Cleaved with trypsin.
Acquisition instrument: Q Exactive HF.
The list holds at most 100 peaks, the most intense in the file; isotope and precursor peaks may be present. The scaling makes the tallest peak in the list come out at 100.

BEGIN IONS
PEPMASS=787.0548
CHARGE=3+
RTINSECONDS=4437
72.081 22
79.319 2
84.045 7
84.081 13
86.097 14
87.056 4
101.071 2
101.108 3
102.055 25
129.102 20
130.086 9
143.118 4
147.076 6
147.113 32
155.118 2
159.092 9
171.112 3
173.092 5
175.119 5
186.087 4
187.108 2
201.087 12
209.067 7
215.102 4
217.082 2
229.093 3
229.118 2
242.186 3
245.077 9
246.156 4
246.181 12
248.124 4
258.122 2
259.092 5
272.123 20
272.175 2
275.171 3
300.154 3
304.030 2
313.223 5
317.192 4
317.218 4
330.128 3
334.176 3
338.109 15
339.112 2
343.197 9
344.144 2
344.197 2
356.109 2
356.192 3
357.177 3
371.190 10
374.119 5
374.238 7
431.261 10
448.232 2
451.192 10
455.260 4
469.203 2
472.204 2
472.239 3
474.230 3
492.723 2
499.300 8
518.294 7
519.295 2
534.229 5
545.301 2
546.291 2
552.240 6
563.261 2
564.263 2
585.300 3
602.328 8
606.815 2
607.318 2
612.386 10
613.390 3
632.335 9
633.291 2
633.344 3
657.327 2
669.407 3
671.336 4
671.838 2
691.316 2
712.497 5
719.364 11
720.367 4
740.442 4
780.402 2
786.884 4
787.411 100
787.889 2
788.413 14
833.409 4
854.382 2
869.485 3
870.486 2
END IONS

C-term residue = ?
Lysine [K].

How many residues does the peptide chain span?
It contains 23 residues.

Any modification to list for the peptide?
No modification to report.

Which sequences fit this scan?
KLAWLGAEVDEEANNSNSGGAVK (prob. 99%)

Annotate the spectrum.
72.081	imm(V)
84.045	imm(E-H2O)
84.081	imm(K-NH3)
86.097	imm(L/I)
87.056	imm(N)
101.108	a1
102.055	imm(E)
129.102	y1-H2O
130.086	y1-NH3
147.113	y1
159.092	imm(W)
186.087	GGA internal
242.186	b2
246.181	y2
300.154	AEV internal
313.223	b3
317.218	y3
330.128	EEA internal
344.144	EVD internal
356.109	DEE-H2O internal
357.177	GAEV internal
374.119	DEE internal
374.238	y4
431.261	y5
474.230	y10++
499.300	b4
518.294	y6
519.295	y6 M+1
606.815	b11++
607.318	b11++ M+1
612.386	b5
613.390	b5 M+1
632.335	y7
633.344	y7 M+1
669.407	b6
671.336	b12++
671.838	b12++ M+1
719.364	y8
720.367	y8 M+1
740.442	b7
833.409	y9
869.485	b8
870.486	b8 M+1
Looks chimeric with: AEAVESMYQDMAAR, charge 2, m/z 786.34; its peaks: y1 175.119, b2 201.087, y2 246.156, b3 272.123, y3 317.192, b4 371.190, y4 448.232, y5 563.261, y6 691.316, y7 854.382